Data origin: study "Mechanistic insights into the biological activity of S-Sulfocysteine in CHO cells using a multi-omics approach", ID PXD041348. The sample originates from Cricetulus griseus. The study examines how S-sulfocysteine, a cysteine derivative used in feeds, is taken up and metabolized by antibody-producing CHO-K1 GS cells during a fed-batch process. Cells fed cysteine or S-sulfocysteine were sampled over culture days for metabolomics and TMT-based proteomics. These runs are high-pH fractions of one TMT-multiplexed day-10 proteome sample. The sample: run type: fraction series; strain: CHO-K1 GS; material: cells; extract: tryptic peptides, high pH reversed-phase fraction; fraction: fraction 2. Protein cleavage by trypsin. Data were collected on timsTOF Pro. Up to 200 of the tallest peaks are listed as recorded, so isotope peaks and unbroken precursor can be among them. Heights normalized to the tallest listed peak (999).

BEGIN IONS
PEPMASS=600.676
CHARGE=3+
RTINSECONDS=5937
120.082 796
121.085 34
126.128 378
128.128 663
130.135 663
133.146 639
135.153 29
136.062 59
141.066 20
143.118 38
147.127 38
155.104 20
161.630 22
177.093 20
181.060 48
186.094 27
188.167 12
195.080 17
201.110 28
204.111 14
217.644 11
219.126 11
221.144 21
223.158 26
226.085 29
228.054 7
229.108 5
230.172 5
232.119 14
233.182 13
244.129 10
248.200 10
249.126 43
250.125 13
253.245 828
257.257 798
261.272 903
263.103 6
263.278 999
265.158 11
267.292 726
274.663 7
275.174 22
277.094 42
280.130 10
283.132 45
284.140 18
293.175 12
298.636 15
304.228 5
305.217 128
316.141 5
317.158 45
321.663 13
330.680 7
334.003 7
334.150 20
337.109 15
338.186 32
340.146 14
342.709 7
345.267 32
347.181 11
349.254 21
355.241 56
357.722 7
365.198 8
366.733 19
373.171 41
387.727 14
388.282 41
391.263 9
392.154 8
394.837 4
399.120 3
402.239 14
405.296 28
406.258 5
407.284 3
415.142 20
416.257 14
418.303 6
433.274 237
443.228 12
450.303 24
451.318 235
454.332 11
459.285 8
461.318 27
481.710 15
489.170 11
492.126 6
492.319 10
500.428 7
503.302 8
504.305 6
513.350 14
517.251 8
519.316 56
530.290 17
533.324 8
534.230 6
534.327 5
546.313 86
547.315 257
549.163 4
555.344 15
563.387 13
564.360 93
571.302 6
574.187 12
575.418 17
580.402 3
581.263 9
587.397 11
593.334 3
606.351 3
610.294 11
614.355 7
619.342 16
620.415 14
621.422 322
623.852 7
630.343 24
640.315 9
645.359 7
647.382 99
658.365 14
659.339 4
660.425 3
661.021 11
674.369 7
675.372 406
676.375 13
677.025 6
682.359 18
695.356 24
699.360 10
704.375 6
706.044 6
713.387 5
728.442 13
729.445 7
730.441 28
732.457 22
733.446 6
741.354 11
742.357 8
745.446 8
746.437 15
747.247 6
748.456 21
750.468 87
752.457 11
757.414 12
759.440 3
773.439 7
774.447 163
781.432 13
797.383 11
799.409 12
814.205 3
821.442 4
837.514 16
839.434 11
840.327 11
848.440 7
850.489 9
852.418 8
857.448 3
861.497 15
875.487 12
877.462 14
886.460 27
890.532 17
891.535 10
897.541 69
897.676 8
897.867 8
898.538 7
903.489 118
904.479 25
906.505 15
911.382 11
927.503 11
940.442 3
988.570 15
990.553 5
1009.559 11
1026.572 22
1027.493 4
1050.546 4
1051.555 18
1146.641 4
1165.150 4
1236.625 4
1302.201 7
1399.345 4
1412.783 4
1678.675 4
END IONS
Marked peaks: 451.318 y1 +K[+304.2071] | 621.422 y3 +GL | 750.468 y4 +E | 897.541 y5 +F | 1026.572 y6 +E | 433.274 b1 +[+304.2071]-Q | 547.315 b2 +N | 675.372 b3 +Q | 774.447 b4 +V | 903.489 b5 +E | 1050.546 b6 +F | 1236.625 b8 +EG | 732.457 y4-H2O | 733.446 y4-NH3 | 366.733 y4-H2O²⁺ | 1009.559 y6-NH3 | 530.290 b2-NH3 | 757.414 b4-NH3 | 886.460 b5-NH3 | 519.316 a2 | 647.382 a3 | 875.487 a5 | 120.082 imm. F | 126.128 reporter ion | 128.128 reporter ion | 130.135 reporter ion | 133.146 reporter ion | 135.153 reporter ion | 121.085 imm. F isotope | 676.375 b3 isotope | 898.538 y5 isotope
Proposed peptide: [+304.2071]-QNQVEFEGLK[+304.2071] - 99%
Modified residues: a TMTpro tag on the N-terminus and a TMTpro tag on K10; Molecular formula: C68[13C]14H132N16[15N]4O24; Theoretical neutral mass: 1799.0074 Da; From protein: Protein bicaudal D homolog 2 isoform X2 (Bicd2, A0A9J7FT12); Protein positions: 200-209